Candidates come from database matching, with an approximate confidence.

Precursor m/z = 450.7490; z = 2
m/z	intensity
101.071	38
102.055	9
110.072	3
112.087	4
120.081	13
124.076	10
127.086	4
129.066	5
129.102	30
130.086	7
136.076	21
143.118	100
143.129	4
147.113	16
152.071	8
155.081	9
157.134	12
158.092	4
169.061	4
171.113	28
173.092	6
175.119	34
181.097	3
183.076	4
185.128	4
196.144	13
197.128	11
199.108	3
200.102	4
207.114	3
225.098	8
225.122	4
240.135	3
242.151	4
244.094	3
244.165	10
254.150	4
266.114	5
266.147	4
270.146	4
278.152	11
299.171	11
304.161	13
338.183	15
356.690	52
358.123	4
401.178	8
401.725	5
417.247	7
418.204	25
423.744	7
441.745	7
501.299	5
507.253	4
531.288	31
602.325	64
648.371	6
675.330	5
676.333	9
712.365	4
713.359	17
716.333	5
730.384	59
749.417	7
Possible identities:
#1 GIQALNER (99%)
PTMs: none
Theoretical neutral mass: 899.4825 Da
Matched intensity: 63%
Cleavages seen: 6 of 7
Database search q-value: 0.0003
Measured neutral mass: 899.483 Da
Labelled peaks: immonium Q 101.071, immonium E 102.055, immonium R-NH3 112.087, a2 143.118, internal AL-CO 157.134, y1-NH3 158.092, b2 171.113, y1 175.119, internal AL 185.128, internal QA 200.102, internal IQ 242.151, internal NE 244.094, y4 2+ 266.147, b3 299.171, y2 304.161, y6-H2O 2+ 356.690, y3-NH3 401.178, y3 418.204, precursor-H2O 2+ 441.745, y4 531.288, y5 602.325, y6-NH3 713.359, y6 730.384

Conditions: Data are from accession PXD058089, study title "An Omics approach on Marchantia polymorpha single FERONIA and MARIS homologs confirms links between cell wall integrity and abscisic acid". This sample is of Marchantia polymorpha origin. The sample: run type: fraction series; material: thallus with rhizoids; pooled conditions: Tak-1, Tak-2, Mpfer-1, Mpmri-1; extract: strong cation exchange fractionation; fraction: SCX fraction 6. Protease for the digest: trypsin. The spectra come from Q Exactive Plus, and fragmentation was by HCD.